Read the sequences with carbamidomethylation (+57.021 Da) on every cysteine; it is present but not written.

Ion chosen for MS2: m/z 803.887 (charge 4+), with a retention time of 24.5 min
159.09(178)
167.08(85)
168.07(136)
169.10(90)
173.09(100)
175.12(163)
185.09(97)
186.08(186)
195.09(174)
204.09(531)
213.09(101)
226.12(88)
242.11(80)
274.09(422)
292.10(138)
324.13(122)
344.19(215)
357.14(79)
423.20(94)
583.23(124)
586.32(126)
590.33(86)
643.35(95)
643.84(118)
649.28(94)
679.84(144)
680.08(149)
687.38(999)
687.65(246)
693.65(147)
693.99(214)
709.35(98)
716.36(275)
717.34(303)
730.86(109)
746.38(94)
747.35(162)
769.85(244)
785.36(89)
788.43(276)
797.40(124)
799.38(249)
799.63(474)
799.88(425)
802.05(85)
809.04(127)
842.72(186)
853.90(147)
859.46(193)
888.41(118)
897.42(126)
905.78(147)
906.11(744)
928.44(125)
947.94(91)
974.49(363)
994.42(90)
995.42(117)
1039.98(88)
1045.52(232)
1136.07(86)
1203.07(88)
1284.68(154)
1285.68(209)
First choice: SDSRPAMAP[Oxidation]GSSHLGAPASTTTAADATPSGSLAR
Probability: 65%
Other contenders: SDSRPAM[Oxidation]APGSSHLGAPASTTTAADATPSGSLAR, 15%
Same sequence; the site is what is uncertain.
Fragment ions (best match):
m/z 175.12: y1
m/z 226.12: internal GAP
m/z 242.11: internal AP[Oxidation]G
m/z 344.19: y7(2+)
m/z 590.33: y6
m/z 649.28: b13(2+)
m/z 687.38: y7
m/z 769.85: b16(2+)
m/z 785.36: b25(3+)
m/z 788.43: y8
m/z 799.38: prec-18(4+)
m/z 799.63: prec-17(4+)
m/z 799.88: prec-17(4+)+i
m/z 809.04: b26(3+)
m/z 842.72: b27(3+)
m/z 853.90: b18(2+)
m/z 859.46: y9
m/z 888.41: b19-18(2+)
m/z 897.42: b19(2+)
m/z 947.94: b20(2+)
m/z 974.49: y10
m/z 1039.98: b22-18(2+)
m/z 1045.52: y11

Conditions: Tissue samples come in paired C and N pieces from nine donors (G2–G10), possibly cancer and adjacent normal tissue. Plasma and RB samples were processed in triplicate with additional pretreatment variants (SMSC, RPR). The digest was prepared with trypsin. Peptides were fragmented with HCD.